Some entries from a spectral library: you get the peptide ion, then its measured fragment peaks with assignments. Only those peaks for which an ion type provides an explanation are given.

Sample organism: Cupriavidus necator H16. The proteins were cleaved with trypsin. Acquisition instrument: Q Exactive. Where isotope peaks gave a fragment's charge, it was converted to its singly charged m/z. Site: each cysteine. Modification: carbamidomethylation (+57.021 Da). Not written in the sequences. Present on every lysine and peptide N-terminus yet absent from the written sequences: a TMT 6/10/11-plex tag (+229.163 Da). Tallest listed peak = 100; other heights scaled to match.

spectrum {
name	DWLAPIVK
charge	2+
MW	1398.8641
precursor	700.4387
| Peak m/z | intensity % | Ion |
| ----- | ----- | ----- |
| 159.092 | 11 | W immonium |
| 230.171 | 100 | intact tag |
| 345.199 | 34 | b1 |
| 376.277 | 65 | y1 |
| 475.346 | 17 | y2 |
| 503.285 | 10 | a2 |
| 531.279 | 26 | b2 |
| 616.367 | 9 | a3 |
| 644.363 | 35 | b3 |
| 685.482 | 42 | y4 |
| 715.399 | 29 | b4 |
| 756.520 | 19 | y5 |
| 1055.678 | 6 | y7 |
| 1399.873 | 89 | precursor |
}
Match confidence: 99%

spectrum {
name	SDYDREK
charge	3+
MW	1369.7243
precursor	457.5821
| Peak m/z | intensity % | Ion |
| ----- | ----- | ----- |
| 102.056 | 4 | E immonium |
| 112.088 | 7 | R-NH3 immonium |
| 136.076 | 23 | Y immonium |
| 230.171 | 51 | intact tag |
| 317.204 | 4 | b1 |
| 376.277 | 23 | y1 |
| 487.309 | 4 | y2-H2O |
| 505.319 | 12 | y2 |
| 595.293 | 9 | b3 |
| 644.394 | 10 | y3-NH3 |
| 661.422 | 31 | y3 |
| 710.320 | 15 | b4 |
| 866.421 | 5 | b5 |
| 939.512 | 34 | y5 |
| 1370.735 | 100 | precursor |
}
Match confidence: 99%

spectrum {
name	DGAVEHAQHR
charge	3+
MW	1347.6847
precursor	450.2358
| Peak m/z | intensity % | Ion |
| ----- | ----- | ----- |
| 101.072 | 15 | Q immonium |
| 102.056 | 15 | E immonium |
| 110.072 | 100 | H immonium |
| 112.088 | 7 | R-NH3 immonium |
| 158.093 | 6 | y1-NH3 |
| 172.109 | 20 | int(AQ-CO) |
| 175.120 | 39 | y1 |
| 200.104 | 6 | int(AQ) |
| 209.104 | 5 | int(HA) |
| 230.171 | 21 | intact tag |
| 249.099 | 7 | int(EH-H2O) |
| 267.110 | 5 | int(EH) |
| 295.153 | 6 | y2-NH3 |
| 312.179 | 7 | y2 |
| 337.163 | 4 | int(HAQ) |
| 345.198 | 6 | b1 |
| 402.221 | 12 | b2 |
| 423.210 | 4 | y3-NH3 |
| 440.238 | 13 | y3 |
| 445.262 | 14 | a3 |
| 473.257 | 46 | b3 |
| 494.248 | 5 | y4-NH3 |
| 511.275 | 36 | y4 |
| 544.330 | 13 | a4 |
| 572.326 | 25 | b4 |
| 648.334 | 28 | y5 |
| 673.372 | 7 | a5 |
| 701.368 | 30 | b5 |
| 759.362 | 4 | y6-H2O |
| 777.376 | 6 | y6 |
| 838.428 | 12 | b6 |
| 1348.699 | 4 | precursor |
}
Match confidence: 99%

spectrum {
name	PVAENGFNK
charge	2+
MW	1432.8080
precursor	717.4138
| Peak m/z | intensity % | Ion |
| ----- | ----- | ----- |
| 120.082 | 2 | F immonium |
| 230.172 | 70 | intact tag |
| 376.278 | 20 | y1 |
| 398.299 | 6 | a2 |
| 426.294 | 12 | b2 |
| 490.321 | 5 | y2 |
| 497.331 | 8 | b3 |
| 626.374 | 6 | b4 |
| 694.410 | 7 | y4 |
| 740.416 | 5 | b5 |
| 797.435 | 3 | b6 |
| 808.454 | 7 | y5 |
| 937.501 | 5 | y6 |
| 1008.534 | 8 | y7 |
| 1058.554 | 2 | b8 |
| 1433.825 | 100 | precursor |
}
Match confidence: 99%